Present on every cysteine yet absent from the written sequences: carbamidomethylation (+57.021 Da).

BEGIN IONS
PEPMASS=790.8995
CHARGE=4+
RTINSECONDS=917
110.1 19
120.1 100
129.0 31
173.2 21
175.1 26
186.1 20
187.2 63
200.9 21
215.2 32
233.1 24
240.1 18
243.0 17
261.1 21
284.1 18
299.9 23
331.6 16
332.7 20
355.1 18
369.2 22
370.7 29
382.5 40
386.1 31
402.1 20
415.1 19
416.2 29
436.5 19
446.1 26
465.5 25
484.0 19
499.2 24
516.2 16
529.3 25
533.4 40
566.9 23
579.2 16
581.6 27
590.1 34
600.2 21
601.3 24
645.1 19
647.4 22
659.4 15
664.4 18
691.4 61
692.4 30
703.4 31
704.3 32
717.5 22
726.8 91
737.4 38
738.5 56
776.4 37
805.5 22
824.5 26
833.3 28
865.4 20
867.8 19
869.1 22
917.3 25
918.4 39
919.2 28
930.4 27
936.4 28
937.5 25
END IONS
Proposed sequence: TIDCKDAIFIMTSNVASDEIAQHALQLR - 99%
Formula: C135H222N38O45S2 | Calculated mass: 3159.5693 Da | Bonds covered: 11 of 27 | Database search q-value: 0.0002 | Observed mass: 3159.569 Da | Stretches of unproven order: T1-I2, D3-I8, F9-S13, V15-S17, D18-I20, H23-A24, Q26-L27
Ion assignments: 110.1 imm H; 120.1 imm F; 175.1 y1; 187.2 a2; 215.2 b2; 369.2 y6^2+; 416.2 y3; 529.3 y4; 600.2 y5 or b5-H2O; 601.3 b5-NH3; 647.4 y11^2+; 737.4 y6; 776.4 y14^2+; 833.3 y15^2+; 865.4 y7; 917.3 b8; 936.4 y8

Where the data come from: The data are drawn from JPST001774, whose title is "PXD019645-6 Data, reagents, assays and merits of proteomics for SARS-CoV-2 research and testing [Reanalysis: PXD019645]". Digestion of the proteins employed trypsin. The instrument was Orbitrap Fusion Lumos. The fragment scans are low resolution (about ±0.5 m/z).